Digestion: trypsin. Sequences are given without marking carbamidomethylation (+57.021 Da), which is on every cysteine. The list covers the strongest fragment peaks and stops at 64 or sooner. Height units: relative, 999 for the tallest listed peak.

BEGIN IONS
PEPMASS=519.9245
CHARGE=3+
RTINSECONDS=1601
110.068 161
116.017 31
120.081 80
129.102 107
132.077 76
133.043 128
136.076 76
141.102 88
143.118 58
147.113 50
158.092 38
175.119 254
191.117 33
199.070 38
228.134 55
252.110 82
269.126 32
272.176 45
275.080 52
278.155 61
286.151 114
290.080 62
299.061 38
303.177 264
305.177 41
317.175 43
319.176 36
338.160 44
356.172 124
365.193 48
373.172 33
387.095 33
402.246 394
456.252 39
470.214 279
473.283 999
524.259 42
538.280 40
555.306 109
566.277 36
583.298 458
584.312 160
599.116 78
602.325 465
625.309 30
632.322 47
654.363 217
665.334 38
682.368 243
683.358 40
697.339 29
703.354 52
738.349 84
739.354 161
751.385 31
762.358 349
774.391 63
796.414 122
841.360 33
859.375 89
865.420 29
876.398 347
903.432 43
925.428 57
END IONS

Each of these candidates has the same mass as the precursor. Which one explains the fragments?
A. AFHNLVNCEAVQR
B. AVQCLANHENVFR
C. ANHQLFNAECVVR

A = AFHNLVNCEAVQR.

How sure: 99%
Peak assignments: 120.08 (immonium F); 133.04 (immonium C(cam)); 158.09 (y1-NH3); 175.12 (y1); 191.12 (a2); 228.13 (internal NL); 252.11 (internal HN); 275.08 (internal NC); 286.15 (y2-NH3); 290.08 (internal CE); 303.18 (y2); 338.16 (b3-H2O); 356.17 (b3); 365.19 (internal HNL); 373.17 (y6-NH3++); 402.25 (y3); 456.25 (y4-NH3); 470.21 (b4); 473.28 (y4); 555.31 (a5); 566.28 (b5-NH3); 583.30 (b5); 584.31 (y5-H2O); 602.33 (y5); 665.33 (b6-NH3); 682.37 (b6); 762.36 (y6); 796.41 (b7); 859.38 (y7-NH3); 876.40 (y7)